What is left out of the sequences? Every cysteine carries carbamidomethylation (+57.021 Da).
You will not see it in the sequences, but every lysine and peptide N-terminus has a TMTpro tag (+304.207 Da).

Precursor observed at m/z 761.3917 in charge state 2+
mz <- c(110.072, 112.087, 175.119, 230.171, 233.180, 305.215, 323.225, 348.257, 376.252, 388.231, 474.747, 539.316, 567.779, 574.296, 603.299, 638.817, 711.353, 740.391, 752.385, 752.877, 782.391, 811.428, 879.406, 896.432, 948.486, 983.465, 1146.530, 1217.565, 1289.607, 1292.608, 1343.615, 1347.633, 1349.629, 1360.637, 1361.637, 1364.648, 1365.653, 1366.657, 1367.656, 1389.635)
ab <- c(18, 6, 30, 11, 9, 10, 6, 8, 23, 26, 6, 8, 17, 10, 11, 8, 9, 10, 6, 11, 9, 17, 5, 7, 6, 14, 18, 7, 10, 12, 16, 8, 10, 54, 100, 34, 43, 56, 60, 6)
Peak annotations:
ion	m/z
immonium H	110.072
immonium R-17	112.087
y1	175.119
intact tag	305.215
a1	348.257
b1	376.252
y4	388.231
b6^2	474.747
b2	539.316
b8^2	567.779
y6	574.296
b9^2	603.299
b10^2	638.817
y7	711.353
b4	740.391
precursor-18^2	752.385
precursor-17^2	752.877
y8	782.391
b5	811.428
y9-17	879.406
y9	896.432
b6	948.486
y10	983.465
y11	1146.530
Sequence: AYSNAHGEAAAR (prob. 99%)
Chemical formula: C58[13C]7H101N19[15N]2O21
Calculated mass: 1520.7656 Da
Precursor error: +2.1 ppm
Share of listed intensity explained: 40%
Cleavages seen: 10 of 11
Species: Homo sapiens
Measured neutral mass: 1520.769 Da
Stretches of unproven order: G7-E8

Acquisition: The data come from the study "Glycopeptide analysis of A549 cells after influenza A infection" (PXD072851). Host proteins cross-linked to influenza A haemagglutinin were knocked down by siRNA in A549 cells, and the effect on the host proteome and on haemagglutinin glycosylation after infection was measured. Full proteome and glycopeptide-enriched samples were TMT-labelled, pooled and pre-fractionated before LC-MS/MS; these runs are full-proteome fractions of one TMT set. Cleaved with trypsin. Fragmentation mode: HCD.